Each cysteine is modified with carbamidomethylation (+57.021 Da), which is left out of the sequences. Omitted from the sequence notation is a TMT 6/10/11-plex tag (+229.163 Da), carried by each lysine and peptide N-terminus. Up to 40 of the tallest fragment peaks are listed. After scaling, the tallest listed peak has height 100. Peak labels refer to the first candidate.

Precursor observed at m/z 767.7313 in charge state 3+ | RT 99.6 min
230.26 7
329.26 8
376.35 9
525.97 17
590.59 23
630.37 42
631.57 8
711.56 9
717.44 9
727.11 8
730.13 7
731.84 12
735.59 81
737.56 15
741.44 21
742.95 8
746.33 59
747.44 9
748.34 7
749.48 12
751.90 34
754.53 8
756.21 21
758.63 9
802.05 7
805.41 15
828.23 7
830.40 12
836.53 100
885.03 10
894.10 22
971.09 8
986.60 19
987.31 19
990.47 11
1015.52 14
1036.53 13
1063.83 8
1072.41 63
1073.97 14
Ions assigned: y(11)^2 = 836.53, b(3) = 630.37, y(7)^2 = 590.59, y(12)^2 = 894.10, y(13)^2 = 987.31, y(6)^2 = 525.97, b(12)^2 = 1015.52, b(5) = 830.40, y(12)-H2O^2 = 885.03, y(4)-H2O = 758.63, b(4) = 717.44, b(10)-H2O^2 = 754.53, b(3) isotope = 631.57, b(1) = 329.26
Putative peptide: VWN[Deamidated]SIYEENCFKPR
Probability: 0.99
Monoisotopic mass: 2300.1665 Da
Error: +2.4 ppm
Share of listed intensity explained: 39%
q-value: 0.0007
Protein's organism: Homo sapiens

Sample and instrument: The sample originates from Homo sapiens. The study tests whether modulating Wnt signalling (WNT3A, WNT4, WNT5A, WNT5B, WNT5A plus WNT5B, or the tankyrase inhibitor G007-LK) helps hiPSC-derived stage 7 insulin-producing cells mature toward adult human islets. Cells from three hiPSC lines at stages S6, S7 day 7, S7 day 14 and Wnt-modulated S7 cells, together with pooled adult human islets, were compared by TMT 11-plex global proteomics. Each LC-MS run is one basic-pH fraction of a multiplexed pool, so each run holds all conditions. Sample details: run type: fraction series; material: hiPSC-derived pancreatic endocrine cells and adult pancreatic islets (mixed in TMT pool); extract: basic pH reversed-phase peptide fraction. Proteolysis was carried out with trypsin. Run on Orbitrap Fusion, fragmented with CID. Expect fragment mass errors of up to 0.5 m/z.